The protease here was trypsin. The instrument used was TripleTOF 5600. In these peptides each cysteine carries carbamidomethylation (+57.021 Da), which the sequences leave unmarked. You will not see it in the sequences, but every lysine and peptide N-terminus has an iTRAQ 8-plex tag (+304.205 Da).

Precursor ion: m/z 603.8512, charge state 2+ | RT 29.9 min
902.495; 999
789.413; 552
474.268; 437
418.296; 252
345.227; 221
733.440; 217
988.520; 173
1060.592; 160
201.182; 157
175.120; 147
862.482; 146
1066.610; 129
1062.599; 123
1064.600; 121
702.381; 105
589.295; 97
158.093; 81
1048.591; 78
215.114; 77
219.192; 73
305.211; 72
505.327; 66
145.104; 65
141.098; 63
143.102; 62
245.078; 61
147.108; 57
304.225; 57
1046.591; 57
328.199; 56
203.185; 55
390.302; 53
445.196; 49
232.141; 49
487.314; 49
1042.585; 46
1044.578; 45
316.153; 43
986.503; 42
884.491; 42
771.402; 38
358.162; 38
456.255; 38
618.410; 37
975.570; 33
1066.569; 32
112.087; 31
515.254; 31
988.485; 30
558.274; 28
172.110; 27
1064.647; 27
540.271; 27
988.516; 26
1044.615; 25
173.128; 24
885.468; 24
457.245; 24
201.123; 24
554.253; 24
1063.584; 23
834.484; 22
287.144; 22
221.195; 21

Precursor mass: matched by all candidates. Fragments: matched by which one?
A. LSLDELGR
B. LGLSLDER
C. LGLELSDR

LSLDELGR (A).

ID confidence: 99%
Peak assignments: 112.087: Imm-R-NH3, 158.093: y1-NH3, 173.128: int. SL-CO, 175.120: y1, 201.123: int. SL, 215.114: y2-NH3, 232.141: y2, 245.078: int. DE, 305.211: tag ion, 316.153: int. SLD, 328.199: y3-NH3, 345.227: y3, 358.162: int. LDE, 390.302: a1, 418.296: b1, 445.196: int. SLDE, 456.255: y4-H2O, 457.245: y4-NH3, 474.268: y4, 487.314: b2-H2O, 505.327: b2, 589.295: y5, 618.410: b3, 702.381: y6, 733.440: b4, 771.402: y7-H2O, 789.413: y7, 834.484: a5, 862.482: b5, 975.570: b6